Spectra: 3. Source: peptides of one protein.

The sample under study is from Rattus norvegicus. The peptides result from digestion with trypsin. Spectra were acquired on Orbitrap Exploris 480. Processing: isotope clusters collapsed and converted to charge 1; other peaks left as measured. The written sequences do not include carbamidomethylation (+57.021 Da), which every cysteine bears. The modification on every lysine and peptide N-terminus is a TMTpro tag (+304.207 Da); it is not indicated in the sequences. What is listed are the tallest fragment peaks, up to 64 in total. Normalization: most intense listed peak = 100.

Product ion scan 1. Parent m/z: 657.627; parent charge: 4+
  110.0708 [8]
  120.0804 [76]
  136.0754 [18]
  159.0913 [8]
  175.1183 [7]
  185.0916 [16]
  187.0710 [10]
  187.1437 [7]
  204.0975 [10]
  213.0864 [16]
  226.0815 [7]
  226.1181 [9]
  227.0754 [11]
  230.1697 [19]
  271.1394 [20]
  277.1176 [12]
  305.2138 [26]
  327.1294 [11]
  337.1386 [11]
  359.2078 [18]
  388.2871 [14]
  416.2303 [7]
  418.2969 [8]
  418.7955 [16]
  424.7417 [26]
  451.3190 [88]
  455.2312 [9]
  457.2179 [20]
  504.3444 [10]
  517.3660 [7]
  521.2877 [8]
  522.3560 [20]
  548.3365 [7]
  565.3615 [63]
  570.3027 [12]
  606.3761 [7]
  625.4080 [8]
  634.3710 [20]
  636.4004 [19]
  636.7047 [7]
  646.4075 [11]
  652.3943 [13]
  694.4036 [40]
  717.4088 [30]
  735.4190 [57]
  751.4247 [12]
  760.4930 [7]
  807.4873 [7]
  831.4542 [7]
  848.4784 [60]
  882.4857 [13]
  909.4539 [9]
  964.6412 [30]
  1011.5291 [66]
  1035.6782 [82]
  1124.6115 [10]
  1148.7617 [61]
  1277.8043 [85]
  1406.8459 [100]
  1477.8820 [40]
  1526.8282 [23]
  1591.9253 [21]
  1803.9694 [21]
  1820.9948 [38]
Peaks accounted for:
  451.3190 y(1)
  565.3615 y(2)
  694.4036 y(3)
  807.4873 y(4)
  418.7955 b(2)++
  964.6412 b(3)
  1035.6782 b(4)
  1148.7617 b(5)
  1277.8043 b(6)
  1406.8459 b(7)
  1477.8820 b(8)
  1591.9253 b(9)
  1820.9948 b(11)
  548.3365 y(2)-NH3
  1803.9694 b(11)-NH3
  305.2138 intact tag
Possible sequences: {"KVQALEEANNDLENK": "99%"}

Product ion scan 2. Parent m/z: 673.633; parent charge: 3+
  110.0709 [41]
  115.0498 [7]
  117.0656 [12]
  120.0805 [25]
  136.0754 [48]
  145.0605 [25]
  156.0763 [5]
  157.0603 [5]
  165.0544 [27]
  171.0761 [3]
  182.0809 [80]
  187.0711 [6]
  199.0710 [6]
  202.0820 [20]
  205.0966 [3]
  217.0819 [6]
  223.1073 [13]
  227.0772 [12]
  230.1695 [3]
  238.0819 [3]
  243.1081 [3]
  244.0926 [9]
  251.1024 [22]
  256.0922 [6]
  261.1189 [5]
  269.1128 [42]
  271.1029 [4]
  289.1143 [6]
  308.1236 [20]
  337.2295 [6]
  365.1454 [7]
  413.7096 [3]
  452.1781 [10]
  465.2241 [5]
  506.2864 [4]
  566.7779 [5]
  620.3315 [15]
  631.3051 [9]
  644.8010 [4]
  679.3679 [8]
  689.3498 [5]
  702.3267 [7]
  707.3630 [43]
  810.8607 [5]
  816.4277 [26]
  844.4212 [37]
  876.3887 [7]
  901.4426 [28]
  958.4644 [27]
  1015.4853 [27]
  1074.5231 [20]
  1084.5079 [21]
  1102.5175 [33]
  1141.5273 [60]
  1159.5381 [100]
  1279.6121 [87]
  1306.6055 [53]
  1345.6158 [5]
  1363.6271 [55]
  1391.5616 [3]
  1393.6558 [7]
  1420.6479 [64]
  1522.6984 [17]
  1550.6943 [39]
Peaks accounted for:
  182.0809 y(1)
  269.1128 y(2)
  506.2864 b(3)
  620.3315 b(5)
  707.3630 b(6)
  844.4212 b(7)
  901.4426 b(8)
  958.4644 b(9)
  1015.4853 b(10)
  1102.5175 b(11)
  1159.5381 b(12)
  1306.6055 b(13)
  1363.6271 b(14)
  1420.6479 b(15)
  251.1024 y(2)-H2O
  308.1236 y(3)-H2O
  365.1454 y(4)-H2O
  452.1781 y(5)-H2O
  689.3498 b(6)-H2O
  413.7096 b(7)-H2O++
  1084.5079 b(11)-H2O
  1141.5273 b(12)-H2O
  644.8010 b(13)-H2O++
  1345.6158 b(14)-H2O
  679.3679 a(6)
  816.4277 a(7)
  1074.5231 a(11)
  115.0498 GG internal
  117.0656 GS-CO internal
  145.0605 GS internal
  187.0711 GE internal
  199.0710 ES-H2O internal
  202.0820 GSG internal
  205.0966 GF internal
  217.0819 ES internal
  244.0926 GGE internal
  289.1143 SGGS internal
  110.0709 immonium H
  120.0805 immonium F
  136.0754 immonium Y
Possible sequences: {"GGSGGSHGGGSGFGGESGGSY": "99%"}

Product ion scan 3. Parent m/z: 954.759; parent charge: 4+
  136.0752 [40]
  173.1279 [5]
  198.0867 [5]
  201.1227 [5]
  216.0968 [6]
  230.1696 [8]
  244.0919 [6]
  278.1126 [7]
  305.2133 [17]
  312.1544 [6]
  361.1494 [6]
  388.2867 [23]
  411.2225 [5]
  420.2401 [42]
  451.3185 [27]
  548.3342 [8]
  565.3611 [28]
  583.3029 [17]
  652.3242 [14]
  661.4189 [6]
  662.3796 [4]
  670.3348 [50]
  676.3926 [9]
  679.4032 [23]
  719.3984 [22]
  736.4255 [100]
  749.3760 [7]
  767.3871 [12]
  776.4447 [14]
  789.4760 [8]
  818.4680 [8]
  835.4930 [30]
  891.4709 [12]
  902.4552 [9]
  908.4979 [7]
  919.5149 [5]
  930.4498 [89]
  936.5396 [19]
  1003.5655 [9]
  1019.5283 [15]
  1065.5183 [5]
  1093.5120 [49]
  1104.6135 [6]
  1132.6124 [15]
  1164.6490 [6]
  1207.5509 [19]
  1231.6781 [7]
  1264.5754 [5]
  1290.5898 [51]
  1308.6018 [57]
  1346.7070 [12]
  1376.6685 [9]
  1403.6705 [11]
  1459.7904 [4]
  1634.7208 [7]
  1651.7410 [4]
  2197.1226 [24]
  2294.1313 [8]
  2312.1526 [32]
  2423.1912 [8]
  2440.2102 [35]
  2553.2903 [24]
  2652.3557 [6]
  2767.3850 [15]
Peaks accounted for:
  451.3185 y(1)
  565.3611 y(2)
  679.4032 y(3)
  736.4255 y(4)
  835.4930 y(5)
  936.5396 y(6)
  1164.6490 y(8)
  908.4979 y(19)+++
  420.2401 b(1)
  583.3029 b(2)
  670.3348 b(3)
  767.3871 b(4)
  930.4498 b(5)
  1093.5120 b(6)
  1207.5509 b(7)
  1308.6018 b(8)
  1651.7410 b(11)
  2197.1226 b(13)
  2312.1526 b(14)
  2440.2102 b(15)
  2553.2903 b(16)
  2652.3557 b(17)
  2767.3850 b(18)
  548.3342 y(2)-NH3
  662.3796 y(3)-NH3
  719.3984 y(4)-NH3
  818.4680 y(5)-NH3
  919.5149 y(6)-NH3
  652.3242 b(3)-H2O
  749.3760 b(4)-H2O
  1290.5898 b(8)-H2O
  1403.6705 b(9)-H2O
  1634.7208 b(11)-NH3
  2294.1313 b(14)-H2O
  2423.1912 b(15)-NH3
  902.4552 a(5)
  1065.5183 a(6)
  173.1279 TV-CO internal
  198.0867 NT-H2O internal
  201.1227 TV internal
  216.0968 NT internal
  244.0919 DQ internal
  278.1126 YN internal
  661.4189 DLK internal
  676.3926 KDQ internal
  776.4447 DDLK internal
  789.4760 LKDQ internal
  136.0752 immonium Y
  305.2133 intact tag
Possible sequences: {"N[+0.9840]YSPYYNTIDDLKDQIVDLTVGNNK": "99%"}

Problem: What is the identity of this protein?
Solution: Keratin, type I cytoskeletal 9 (KRT9, P35527, Homo sapiens).

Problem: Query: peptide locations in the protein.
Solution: KVQALEEANNDLENK (170-184), NYSPYYNTIDDLKDQIVDLTVGNNK (200-224), GGSGGSHGGGSGFGGESGGSY (580-600).

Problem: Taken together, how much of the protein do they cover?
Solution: Coverage 10% (61/623 residues).